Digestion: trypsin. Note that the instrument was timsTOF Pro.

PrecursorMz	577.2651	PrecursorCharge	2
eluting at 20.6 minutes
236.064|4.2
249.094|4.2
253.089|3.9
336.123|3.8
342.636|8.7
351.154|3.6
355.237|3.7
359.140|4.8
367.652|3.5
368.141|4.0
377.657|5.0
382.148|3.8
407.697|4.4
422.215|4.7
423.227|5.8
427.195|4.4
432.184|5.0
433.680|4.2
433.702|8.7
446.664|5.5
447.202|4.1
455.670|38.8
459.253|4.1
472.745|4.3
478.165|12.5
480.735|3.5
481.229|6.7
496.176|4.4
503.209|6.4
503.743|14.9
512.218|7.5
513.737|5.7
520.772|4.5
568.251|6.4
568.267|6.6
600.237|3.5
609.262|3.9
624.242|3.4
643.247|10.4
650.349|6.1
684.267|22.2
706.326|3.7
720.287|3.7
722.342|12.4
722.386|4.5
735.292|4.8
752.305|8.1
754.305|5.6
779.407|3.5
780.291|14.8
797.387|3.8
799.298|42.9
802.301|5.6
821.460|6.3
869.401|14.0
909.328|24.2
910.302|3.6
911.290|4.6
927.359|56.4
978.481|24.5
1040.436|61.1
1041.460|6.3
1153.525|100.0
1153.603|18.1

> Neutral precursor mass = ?
Subtract 1.00728 from the m/z and multiply the result by 2: 1152.516 Da.

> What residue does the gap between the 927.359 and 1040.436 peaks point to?
The step is 113.077; leucine or isoleucine (L/I) has residue mass 113.084 and matches it.

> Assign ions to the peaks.
precursor at 1153.53 | y8 at 1040.44 | y7 at 927.36 | y6 at 799.30 | y7-NH3^2+ at 455.67 | y7-H2O at 909.33 | y5 at 684.27 | b8^2+ at 503.74 | b7 at 869.40 | b6 at 722.34 | y5^2+ at 342.64 | y8-NH3^2+ at 512.22 | precursor-H2O^2+ at 568.27 | y3 at 432.18 | internal QDHD at 496.18 | internal DH at 253.09 | b3 at 355.24

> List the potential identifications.
#1 ILQDHDFHE | 99%

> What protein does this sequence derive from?
4-hydroxy-3-methylbut-2-en-1-yl diphosphate synthase (flavodoxin) (ispG, Q9A9W0), residues 174 to 182.